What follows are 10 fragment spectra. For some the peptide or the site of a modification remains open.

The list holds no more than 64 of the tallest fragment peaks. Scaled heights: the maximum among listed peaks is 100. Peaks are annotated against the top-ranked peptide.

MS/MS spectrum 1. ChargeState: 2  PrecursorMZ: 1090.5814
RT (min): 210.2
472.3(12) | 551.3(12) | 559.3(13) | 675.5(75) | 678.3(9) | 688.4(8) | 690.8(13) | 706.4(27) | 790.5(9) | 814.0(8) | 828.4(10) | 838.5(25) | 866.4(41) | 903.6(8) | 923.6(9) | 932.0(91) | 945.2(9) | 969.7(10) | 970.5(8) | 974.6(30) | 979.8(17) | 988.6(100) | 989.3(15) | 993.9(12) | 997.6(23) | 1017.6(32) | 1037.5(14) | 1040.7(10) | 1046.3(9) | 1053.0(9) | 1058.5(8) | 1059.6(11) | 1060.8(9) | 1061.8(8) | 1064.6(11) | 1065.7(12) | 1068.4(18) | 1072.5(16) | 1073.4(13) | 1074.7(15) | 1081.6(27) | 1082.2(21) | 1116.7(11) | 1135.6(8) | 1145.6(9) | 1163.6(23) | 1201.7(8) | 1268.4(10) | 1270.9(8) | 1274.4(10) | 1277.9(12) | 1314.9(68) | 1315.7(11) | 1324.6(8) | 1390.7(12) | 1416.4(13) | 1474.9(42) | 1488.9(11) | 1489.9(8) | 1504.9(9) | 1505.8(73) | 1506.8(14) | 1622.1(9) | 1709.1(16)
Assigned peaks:
675.5 → y3 +K(tmt)LW
790.5 → y4 +D
903.6 → y5 +L
1017.6 → y6 +N
1116.7 → y7 +V
1314.9 → y9 +PT
1474.9 → y10 +C(cam)
1622.1 → y11 +F
1709.1 → y12 +S
472.3 → b2 +(tmt)-NQ
559.3 → b3 +S
706.4 → b4 +F
866.4 → b5 +C(cam)
1064.6 → b7 +PT
1163.6 → b8 +V
1390.7 → b10 +NL
1505.8 → b11 +D
932.0 → b12^2 +K(tmt)
988.6 → b13^2 +L
688.4 → b4-18
1145.6 → b8-18
838.5 → a5
1135.6 → a8
1081.6 → prec-18^2
1315.7 → y9 13C
1506.8 → b11 13C
Likeliest peptide: (tmt)-NQSFC(cam)PTVNLDK(tmt)LW
Est. probability: 0.99

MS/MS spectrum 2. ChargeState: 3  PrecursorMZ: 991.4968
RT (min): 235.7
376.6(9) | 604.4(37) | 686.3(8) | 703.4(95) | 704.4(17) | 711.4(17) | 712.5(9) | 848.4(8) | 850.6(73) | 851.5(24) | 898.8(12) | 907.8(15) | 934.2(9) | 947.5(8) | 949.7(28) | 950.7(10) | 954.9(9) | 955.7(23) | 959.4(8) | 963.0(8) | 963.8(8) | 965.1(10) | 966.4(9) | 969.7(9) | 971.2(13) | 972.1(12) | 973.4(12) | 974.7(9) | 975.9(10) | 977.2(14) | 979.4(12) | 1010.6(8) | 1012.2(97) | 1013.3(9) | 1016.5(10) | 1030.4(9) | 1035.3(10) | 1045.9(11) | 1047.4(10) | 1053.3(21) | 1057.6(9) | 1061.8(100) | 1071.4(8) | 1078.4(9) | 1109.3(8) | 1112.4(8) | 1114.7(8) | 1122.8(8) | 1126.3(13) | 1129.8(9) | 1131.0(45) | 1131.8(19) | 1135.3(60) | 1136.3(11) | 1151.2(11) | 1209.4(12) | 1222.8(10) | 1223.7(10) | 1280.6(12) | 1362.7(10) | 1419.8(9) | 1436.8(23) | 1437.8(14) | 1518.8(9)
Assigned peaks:
376.6 → y1 +K(tmt)
703.4 → y4 +PET
850.6 → y5 +F
949.7 → y6 +V
604.4 → b3 +(tmt)-NM(ox)I
848.4 → b5 +PF
963.8 → b6 +D
1222.8 → b8 +QM
1436.8 → b10 +TI
947.5 → b14^2
1012.2 → b15^2 +E
1061.8 → b16^2 +V
1135.3 → b17^2 +F
1126.3 → b17-18^2
704.4 → y4 13C
851.5 → y5 13C
950.7 → y6 13C
1437.8 → b10 13C
Likeliest peptide: (tmt)-NM(ox)IPFDQMTIDDLNEVFPETK(tmt) selected as M+1
Est. probability: 0.95

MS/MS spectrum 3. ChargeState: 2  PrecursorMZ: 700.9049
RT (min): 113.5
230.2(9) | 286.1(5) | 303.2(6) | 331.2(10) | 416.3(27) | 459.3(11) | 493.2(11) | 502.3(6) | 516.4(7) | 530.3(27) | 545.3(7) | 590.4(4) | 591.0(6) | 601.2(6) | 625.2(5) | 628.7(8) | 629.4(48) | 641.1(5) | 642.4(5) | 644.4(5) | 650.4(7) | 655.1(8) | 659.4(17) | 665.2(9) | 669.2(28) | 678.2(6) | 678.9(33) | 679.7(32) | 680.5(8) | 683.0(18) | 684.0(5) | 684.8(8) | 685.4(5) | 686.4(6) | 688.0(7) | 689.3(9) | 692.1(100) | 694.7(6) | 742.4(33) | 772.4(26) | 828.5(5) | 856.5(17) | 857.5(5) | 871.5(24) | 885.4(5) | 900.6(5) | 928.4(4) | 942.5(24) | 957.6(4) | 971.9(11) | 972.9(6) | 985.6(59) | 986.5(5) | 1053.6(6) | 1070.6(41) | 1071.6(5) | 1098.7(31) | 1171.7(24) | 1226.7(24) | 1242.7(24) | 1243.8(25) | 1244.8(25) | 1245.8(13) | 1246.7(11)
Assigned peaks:
416.3 → y3 +IQR
545.3 → y4 +E
659.4 → y5 +N
772.4 → y6 +I
871.5 → y7 +V
942.5 → y8 +A
1070.6 → y9 +Q
331.2 → b1 +(tmt)-T
459.3 → b2 +Q
530.3 → b3 +A
629.4 → b4 +V
742.4 → b5 +I
856.5 → b6 +N
985.6 → b7 +E
1098.7 → b8 +I
1226.7 → b9 +Q
286.1 → y2-17
642.4 → y5-17
1053.6 → y9-17
502.3 → a3
828.5 → a6
957.6 → a7
692.1 → prec-18^2
857.5 → b6 13C
986.5 → b7 13C
1071.6 → y9 13C
Likeliest peptide: (tmt)-TQAVINEIQR
Est. probability: 0.99

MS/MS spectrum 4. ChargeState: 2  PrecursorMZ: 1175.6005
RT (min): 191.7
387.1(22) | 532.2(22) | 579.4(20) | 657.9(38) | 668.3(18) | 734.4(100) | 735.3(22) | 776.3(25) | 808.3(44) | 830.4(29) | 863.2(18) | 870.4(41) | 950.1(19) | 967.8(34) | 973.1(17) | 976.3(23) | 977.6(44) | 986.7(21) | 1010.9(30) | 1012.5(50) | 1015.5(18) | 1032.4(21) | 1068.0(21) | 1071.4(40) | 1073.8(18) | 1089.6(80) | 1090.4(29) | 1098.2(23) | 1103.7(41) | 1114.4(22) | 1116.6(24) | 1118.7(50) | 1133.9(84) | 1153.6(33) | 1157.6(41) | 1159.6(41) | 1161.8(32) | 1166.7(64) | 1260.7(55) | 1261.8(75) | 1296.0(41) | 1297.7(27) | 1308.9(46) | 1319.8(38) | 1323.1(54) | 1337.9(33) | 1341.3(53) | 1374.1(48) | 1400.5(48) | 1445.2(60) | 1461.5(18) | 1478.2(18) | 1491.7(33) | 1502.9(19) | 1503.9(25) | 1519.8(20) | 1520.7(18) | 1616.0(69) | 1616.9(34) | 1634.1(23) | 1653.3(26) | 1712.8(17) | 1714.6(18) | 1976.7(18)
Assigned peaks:
830.4 → y8
1159.6 → y11 +EAE
1260.7 → y12 +T
1502.9 → y14 +EL
1616.0 → y15 +L
1032.4 → y20^2
532.2 → b4
734.4 → b6 +SD
1089.6 → b9 +LEL
1319.8 → b11 +TE
1519.8 → b13 +AE
1712.8 → y16-18
735.3 → b6 13C
1520.7 → b13 13C
1616.9 → y15 13C
Likeliest peptide: (tmt)-GSASSDLELTEAELATAEAVR selected as M+1
Est. probability: 0.90

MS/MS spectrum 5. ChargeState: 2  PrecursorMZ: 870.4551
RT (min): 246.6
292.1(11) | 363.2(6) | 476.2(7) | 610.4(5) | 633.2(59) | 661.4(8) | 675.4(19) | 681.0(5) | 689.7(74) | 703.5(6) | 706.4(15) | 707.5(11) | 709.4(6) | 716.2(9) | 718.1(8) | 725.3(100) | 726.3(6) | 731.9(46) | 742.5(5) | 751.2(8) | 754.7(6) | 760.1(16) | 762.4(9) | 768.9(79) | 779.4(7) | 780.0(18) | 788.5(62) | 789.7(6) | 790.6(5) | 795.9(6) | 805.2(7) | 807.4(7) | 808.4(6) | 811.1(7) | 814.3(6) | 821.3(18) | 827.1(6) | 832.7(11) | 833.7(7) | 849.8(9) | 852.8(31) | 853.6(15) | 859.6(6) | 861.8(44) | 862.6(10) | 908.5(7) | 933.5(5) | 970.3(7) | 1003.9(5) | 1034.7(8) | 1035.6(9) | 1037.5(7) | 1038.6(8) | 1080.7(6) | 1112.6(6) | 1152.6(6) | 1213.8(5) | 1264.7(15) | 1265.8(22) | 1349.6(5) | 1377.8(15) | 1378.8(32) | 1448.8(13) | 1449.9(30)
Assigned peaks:
292.1 → y2 +SW
363.2 → y3 +A
476.2 → y4 +L
703.5 → y6 +NL
933.5 → y8 +TE
706.4 → b4
807.4 → b5 +T
908.5 → b6 +T
1037.5 → b7 +E
1264.7 → b9 +NL
1377.8 → b10 +L
1448.8 → b11 +A
861.8 → prec-18^2
Likeliest peptide: (tmt)-ESFITTENLLASW
Est. probability: 0.90

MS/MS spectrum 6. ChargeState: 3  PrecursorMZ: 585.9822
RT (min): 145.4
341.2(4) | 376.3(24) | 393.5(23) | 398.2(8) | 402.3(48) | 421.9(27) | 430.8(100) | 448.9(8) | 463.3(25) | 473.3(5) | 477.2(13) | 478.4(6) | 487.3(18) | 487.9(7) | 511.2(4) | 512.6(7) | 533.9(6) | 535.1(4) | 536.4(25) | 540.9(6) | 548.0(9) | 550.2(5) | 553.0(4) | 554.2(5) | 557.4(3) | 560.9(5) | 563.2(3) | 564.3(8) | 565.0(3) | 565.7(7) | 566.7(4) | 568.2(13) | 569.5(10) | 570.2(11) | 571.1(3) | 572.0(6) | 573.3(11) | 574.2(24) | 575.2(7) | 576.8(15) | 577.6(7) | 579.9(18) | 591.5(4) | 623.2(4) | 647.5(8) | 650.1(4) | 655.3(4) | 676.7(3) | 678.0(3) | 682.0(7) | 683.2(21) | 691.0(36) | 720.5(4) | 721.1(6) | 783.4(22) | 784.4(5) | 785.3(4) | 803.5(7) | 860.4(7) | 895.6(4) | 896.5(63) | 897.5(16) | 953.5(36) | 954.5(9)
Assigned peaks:
376.3 → y1 +K(tmt)
463.3 → y2 +S
591.5 → y3 +Q
803.5 → y5 +PD
402.3 → y5^2
860.4 → y6 +G
430.8 → y6^2
487.3 → y7^2 +L
783.4 → b5
896.5 → b6 +L
953.5 → b7 +G
477.2 → b7^2
647.5 → b10^2 +PDQ
691.0 → b11^2 +S
573.3 → y3-18
421.9 → y6-18^2
579.9 → prec-18^3
784.4 → b5 13C
897.5 → b6 13C
954.5 → b7 13C
Likeliest peptide: (tmt)-AFN(deam)GYLGPDQSK(tmt)
Est. probability: 0.95

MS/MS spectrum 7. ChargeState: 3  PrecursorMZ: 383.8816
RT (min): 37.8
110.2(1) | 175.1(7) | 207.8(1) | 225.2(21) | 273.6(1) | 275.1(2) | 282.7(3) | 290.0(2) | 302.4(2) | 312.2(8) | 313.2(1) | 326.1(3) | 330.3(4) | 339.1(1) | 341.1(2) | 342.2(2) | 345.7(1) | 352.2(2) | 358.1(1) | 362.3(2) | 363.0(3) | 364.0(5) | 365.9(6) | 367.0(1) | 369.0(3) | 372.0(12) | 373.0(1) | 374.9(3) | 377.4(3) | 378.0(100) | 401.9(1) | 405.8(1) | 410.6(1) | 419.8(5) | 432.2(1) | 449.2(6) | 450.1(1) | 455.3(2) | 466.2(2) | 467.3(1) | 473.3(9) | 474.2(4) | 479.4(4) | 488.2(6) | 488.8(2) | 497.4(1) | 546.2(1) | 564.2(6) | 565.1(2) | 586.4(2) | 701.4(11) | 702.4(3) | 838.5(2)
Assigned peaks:
175.1 → y1 +R
312.2 → y2 +H
449.2 → y3 +H
225.2 → y3^2
564.2 → y4 +N(deam)
282.7 → y4^2
473.3 → b3 +(tmt)-AAT
586.4 → b4 +I
701.4 → b5 +N(deam)
838.5 → b6 +H
419.8 → b6^2
488.2 → b7^2 +H
455.3 → b3-18
342.2 → b5-18^2
479.4 → b7-18^2
378.0 → prec-18^3
450.1 → y3 13C
474.2 → b3 13C
565.1 → y4 13C
702.4 → b5 13C
Likeliest peptide: (tmt)-AATIN(deam)HHR
Est. probability: 0.99

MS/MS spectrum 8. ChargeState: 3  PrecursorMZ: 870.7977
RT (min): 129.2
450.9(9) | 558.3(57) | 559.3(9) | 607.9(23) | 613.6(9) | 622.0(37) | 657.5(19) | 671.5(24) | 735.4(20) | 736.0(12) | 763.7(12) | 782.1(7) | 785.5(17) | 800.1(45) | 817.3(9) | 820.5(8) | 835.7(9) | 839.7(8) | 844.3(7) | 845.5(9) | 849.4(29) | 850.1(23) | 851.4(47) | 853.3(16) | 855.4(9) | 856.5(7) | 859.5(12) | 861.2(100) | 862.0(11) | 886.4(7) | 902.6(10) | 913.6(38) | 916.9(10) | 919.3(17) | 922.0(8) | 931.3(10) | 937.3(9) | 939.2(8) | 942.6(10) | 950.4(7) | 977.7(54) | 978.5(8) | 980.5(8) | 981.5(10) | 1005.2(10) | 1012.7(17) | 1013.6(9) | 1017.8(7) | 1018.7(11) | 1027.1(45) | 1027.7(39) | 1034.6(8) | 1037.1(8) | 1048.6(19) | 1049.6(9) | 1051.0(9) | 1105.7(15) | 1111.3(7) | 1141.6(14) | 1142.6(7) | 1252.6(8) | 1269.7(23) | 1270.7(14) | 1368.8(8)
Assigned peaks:
558.3 → y5
657.5 → y6 +V
785.5 → y7 +Q
1012.7 → y9 +VQ
1141.6 → y10 +E
1269.7 → y11 +Q
1368.8 → y12 +V
782.1 → y14^2 +GH
820.5 → b6
1048.6 → b8 +VE
1105.7 → b9 +G
622.0 → b10^2 +H
671.5 → b11^2 +V
800.1 → b13^2 +QE
849.4 → b14^2 +V
977.7 → b16^2 +QQ
1027.1 → b17^2 +V
1111.3 → b19^2 +PA
913.6 → y8 or b15^2
559.3 → y5 13C
1013.6 → y9 13C
1049.6 → b8 13C
1142.6 → y10 13C
1270.7 → y11 13C
Likeliest peptide: (tmt)-GYTVLGVEGHVQEVQQVPASQR
Est. probability: 0.99

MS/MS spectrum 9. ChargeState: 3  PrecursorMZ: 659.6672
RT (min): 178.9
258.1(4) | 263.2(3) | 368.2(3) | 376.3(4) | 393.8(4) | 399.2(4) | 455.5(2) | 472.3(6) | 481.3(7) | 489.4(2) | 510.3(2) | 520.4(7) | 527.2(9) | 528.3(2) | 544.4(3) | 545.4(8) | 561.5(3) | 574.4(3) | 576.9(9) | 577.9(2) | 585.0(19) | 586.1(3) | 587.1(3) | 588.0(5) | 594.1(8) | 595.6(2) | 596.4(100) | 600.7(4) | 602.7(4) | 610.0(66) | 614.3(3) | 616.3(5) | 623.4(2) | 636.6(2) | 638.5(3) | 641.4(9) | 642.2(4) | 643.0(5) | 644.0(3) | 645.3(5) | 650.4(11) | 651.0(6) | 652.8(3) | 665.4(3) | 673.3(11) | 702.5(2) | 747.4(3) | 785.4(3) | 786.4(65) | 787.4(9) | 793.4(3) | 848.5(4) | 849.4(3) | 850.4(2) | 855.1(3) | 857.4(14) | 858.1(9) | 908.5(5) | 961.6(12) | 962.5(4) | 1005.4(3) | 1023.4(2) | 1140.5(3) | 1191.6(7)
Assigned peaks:
368.2 → y3 +VLH
665.4 → y6 +PAE
793.4 → y7 +Q
908.5 → y8 +D
1191.6 → y10 +PW
596.4 → y10^2
652.8 → y11^2 +I
544.4 → b3 +(tmt)-ENA
673.3 → b4 +E
786.4 → b5 +I
527.2 → b3-17
528.3 → b3-17 13C
787.4 → b5 13C
Likeliest peptide: (tmt)-ENAEIPWDQPAEVLH
Est. probability: 0.99

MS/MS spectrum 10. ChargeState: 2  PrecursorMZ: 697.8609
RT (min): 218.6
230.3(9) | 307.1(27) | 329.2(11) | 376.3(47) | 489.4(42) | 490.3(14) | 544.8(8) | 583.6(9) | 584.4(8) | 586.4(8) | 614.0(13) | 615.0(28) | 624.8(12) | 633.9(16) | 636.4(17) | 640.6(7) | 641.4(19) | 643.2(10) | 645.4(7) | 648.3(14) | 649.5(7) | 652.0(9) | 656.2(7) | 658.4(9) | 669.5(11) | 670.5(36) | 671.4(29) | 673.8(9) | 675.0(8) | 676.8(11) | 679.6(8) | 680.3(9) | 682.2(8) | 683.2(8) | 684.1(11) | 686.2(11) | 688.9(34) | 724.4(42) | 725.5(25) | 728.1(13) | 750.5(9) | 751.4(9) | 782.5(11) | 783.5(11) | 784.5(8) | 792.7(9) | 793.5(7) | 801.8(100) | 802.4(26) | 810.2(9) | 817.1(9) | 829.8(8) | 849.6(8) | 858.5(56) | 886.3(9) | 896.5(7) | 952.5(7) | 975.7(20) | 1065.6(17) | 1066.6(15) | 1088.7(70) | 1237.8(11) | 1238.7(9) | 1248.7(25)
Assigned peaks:
307.1 → y2 +C(cam)Q
682.2 → y5 +DFI
975.7 → b7
1088.7 → b8 +I
1248.7 → b9 +C(cam)
688.9 → prec-18^2
Likeliest peptide: (tmt)-LLEAGDFIC(cam)Q
Est. probability: 0.70

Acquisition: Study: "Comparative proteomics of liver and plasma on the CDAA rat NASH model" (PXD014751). Organism of origin: Rattus norvegicus. Rats were fed a choline-deficient L-amino acid-defined (CDAA) diet with cholesterol to induce NASH or a choline-supplemented (CSAA) control diet, and liver and plasma were profiled by TMT proteomics at 12 weeks to find fibrosis-predictive plasma biomarkers. Healthy and diseased animals were distributed equally across TMT plexes, and the results were integrated with liver RNA-Seq and histology. Protein cleavage by trypsin. MS/MS on Orbitrap Fusion Lumos, fragmentation by CID. Fragment m/z values are accurate only to about 0.5.